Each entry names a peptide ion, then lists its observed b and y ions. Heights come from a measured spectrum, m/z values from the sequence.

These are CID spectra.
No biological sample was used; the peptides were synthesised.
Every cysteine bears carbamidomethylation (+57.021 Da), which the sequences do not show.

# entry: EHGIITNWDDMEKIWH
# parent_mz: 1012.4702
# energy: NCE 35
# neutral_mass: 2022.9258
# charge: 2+
Peak m/z,RA,Annotation
324.130,85,b3
342.156,287,y2
437.214,14,b4
455.240,96,y3
476.238,4,b8^2
537.240,18,y8^2
550.298,10,b5
583.335,129,y4
630.279,16,y9^2
651.346,20,b6
687.301,16,y10^2
712.378,89,y5
721.306,41,b12^2
765.389,16,b7
794.367,23,y12^2
841.896,279,b14^2
879.419,118,y14^2
934.935,1000,b15^2
947.949,117,y15^2
951.468,56,b8
958.445,62,y7
1066.495,25,b9
1073.472,52,y8
1181.522,12,b10
1259.551,42,y9
1312.563,43,b11
1373.594,69,y10
1441.605,115,b12
1474.642,112,y11
1569.700,119,b13
1587.726,80,y12
1682.784,197,b14
1700.810,4,y13
1868.864,377,b15

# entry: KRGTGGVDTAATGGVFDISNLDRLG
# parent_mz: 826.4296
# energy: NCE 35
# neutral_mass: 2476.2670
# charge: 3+
Peak m/z,RA,Annotation
279.161,3,b6^2
285.203,22,b2
287.171,41,y5^2
328.696,60,b7^2
342.225,38,b3
344.193,9,y6^2
345.224,98,y3
386.209,118,b8^2
443.272,58,b4
444.251,72,y8^2
460.251,178,y4
472.251,165,b10^2
500.294,81,b5
507.770,170,b11^2
557.315,111,b6
558.294,194,b12^2
573.336,153,y5
575.299,88,y10^2
586.805,216,b13^2
615.315,266,b14^2
624.833,159,y11^2
653.344,239,y12^2
656.384,259,b7
664.849,1000,b15^2
687.378,459,y6
732.378,585,y14^2
738.384,535,b16^2
767.897,273,y15^2
771.411,470,b8
774.410,984,y7
795.897,825,b17^2
803.415,542,y16^2
852.439,432,b18^2
853.939,96,y17^2
872.458,98,b9
887.495,353,y8
895.955,165,b19^2
911.453,70,y18^2
943.496,235,b10
952.977,220,b20^2
989.497,93,y20^2
1002.521,379,y9
1009.519,331,b21^2
1014.533,270,b11
1018.008,97,y21^2
1067.032,322,b22^2
1068.532,90,y22^2
1115.580,146,b12
1145.083,120,b23^2
1149.590,506,y10
1172.602,156,b13
1175.093,247,y24^2
1201.625,128,b24^2
1229.623,56,b14
1248.658,121,y11
1305.680,176,y12
1328.692,67,b15
1362.701,207,y13
1463.749,104,y14
1475.760,26,b16
1534.786,19,y15
1590.787,8,b17
1605.823,14,y16
1706.871,16,y17
1821.898,8,y18

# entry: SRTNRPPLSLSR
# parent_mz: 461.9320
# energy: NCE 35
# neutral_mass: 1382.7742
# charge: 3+
Peak m/z,RA,Annotation
173.098,39,b3^2
175.119,197,y1
188.121,1,y3^2
230.119,6,b4^2
231.637,1,y4^2
244.140,160,b2
262.151,82,y2
288.179,19,y5^2
308.170,659,b5^2
336.706,149,y6^2
345.188,51,b3
356.696,25,b6^2
375.235,135,y3
385.232,781,y7^2
405.222,23,b7^2
462.267,5,y4
463.283,8,y8^2
505.281,247,b9^2
520.304,184,y9^2
561.823,615,b10^2
570.828,1000,y10^2
575.351,263,y5
605.339,738,b11^2
615.332,274,b5
648.878,5,y11^2
672.404,419,y6
769.457,833,y7
809.438,5,b7
922.522,1,b8
1009.554,2,b9
1122.638,1,b10
1209.670,1,b11

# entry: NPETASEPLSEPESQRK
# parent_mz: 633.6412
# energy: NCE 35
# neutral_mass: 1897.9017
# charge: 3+
Peak m/z,RA,Annotation
212.103,40,b2
216.140,2,y3^2
259.656,9,y4^2
303.214,6,y2
324.177,64,y5^2
341.146,68,b3
372.704,140,y6^2
431.272,11,y3
437.225,12,y7^2
442.193,54,b4
480.741,47,y8^2
513.230,30,b5
518.305,33,y4
537.283,14,y9^2
585.809,389,y10^2
600.262,25,b6
647.347,12,y5
650.331,101,y11^2
693.847,1000,y12^2
729.305,400,b7
729.365,400,y13^2
744.400,119,y6
779.889,725,y14^2
826.358,30,b8
844.410,354,y15^2
873.442,18,y7
876.905,11,b16^2
892.937,26,y16^2
939.442,10,b9
960.474,22,y8
1026.474,3,b10
1073.559,5,y9
1155.516,13,b11
1170.611,13,y10
1381.612,1,b13
1386.686,1,y12

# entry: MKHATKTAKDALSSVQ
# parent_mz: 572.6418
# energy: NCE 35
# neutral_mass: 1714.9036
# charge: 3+
Peak m/z,RA,Annotation
199.104,1,b3^2
246.145,17,y2
260.143,36,b2
285.147,2,b5^2
333.177,10,y3
349.194,7,b6^2
397.202,6,b3
399.718,4,b7^2
420.209,10,y4
424.230,3,y8^2
435.237,5,b8^2
468.239,8,b4
499.284,38,b9^2
533.293,10,y5
556.798,15,b10^2
592.316,13,b11^2
604.330,9,y6
624.843,4,y12^2
648.858,73,b12^2
660.362,22,y13^2
692.374,102,b13^2
697.381,15,b6
719.357,7,y7
728.891,154,y14^2
735.890,101,b14^2
785.424,1000,b15^2
792.939,8,y15^2
798.429,2,b7
847.452,3,y8
869.466,9,b8
918.489,2,y9
997.561,84,b9
1019.537,2,y10
1112.588,1,b10
1183.625,1,b11
1248.679,1,y12
1296.709,1,b12
1383.741,1,b13